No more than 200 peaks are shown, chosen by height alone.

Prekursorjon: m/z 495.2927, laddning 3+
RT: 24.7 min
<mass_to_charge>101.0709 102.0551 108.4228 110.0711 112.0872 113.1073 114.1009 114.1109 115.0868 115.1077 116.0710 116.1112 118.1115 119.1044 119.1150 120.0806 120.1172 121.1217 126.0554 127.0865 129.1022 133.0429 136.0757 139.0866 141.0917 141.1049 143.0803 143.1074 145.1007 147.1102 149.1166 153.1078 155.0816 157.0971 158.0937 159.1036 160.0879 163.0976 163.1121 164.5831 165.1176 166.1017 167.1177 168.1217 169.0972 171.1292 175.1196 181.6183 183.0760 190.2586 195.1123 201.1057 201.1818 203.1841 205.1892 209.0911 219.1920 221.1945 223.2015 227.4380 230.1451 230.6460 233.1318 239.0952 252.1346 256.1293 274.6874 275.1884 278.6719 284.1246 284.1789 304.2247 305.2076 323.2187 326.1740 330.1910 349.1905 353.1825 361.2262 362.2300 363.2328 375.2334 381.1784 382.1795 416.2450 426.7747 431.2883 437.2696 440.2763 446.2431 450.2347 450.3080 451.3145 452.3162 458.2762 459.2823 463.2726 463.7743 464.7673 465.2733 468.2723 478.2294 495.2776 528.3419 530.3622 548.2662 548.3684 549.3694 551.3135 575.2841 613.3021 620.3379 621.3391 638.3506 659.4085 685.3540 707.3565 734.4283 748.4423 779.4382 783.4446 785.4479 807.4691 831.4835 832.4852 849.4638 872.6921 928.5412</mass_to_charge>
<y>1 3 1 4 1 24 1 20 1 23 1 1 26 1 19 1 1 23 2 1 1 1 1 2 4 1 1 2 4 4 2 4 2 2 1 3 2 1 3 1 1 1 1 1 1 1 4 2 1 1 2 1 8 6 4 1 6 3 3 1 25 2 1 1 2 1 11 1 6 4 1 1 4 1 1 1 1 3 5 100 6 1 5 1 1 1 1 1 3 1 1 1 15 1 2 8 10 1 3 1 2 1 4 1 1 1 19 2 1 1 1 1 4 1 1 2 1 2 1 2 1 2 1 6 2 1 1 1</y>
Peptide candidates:
- (+304.21)-GPPPPGEPK(+304.21) | near certain, 99%
Chemical formula: C54[13C]14H110N16[15N]2O18; Mass error: -6.3 ppm; Backbone bonds with an ion: 8 of 8; Measured neutral mass: 1482.856 Da
Identified fragments:
y1: 451.31
y2: 548.37
y2 2+: 274.69
y4: 734.43
y5: 831.48
y5 2+: 416.25
y6: 928.54
y6 2+: 464.77
b1: 362.23
b2: 459.28
b6: 807.47
y3-H2O: 659.41
a2: 431.29
a3: 528.34
PG-CO internal: 127.09
PG internal: 155.08
PP-CO internal: 167.12
PP internal: 195.11
PPG internal: 252.13
PGE internal: 284.12
PPPGE internal: 478.23
immonium E: 102.06
reporter ion: 113.11
reporter ion: 114.11
reporter ion: 115.11
reporter ion: 116.11
reporter ion: 118.11
reporter ion: 119.10
reporter ion: 119.12
reporter ion: 120.12
reporter ion: 121.12
y2 2+ 13C: 275.19
b1 13C: 363.23
y1 13C: 452.32
y6 2+ 13C: 465.27
y2 13C: 549.37
y5 13C: 832.49

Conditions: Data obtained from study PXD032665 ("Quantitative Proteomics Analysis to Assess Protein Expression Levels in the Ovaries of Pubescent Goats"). Biological source: Capra hircus. Sample conditions: strain: Anhui white goat; material: ovary; itraq mix: prepubertal and pubertal ovaries. Cleavage enzyme: trypsin. Source instrument: Q Exactive HF.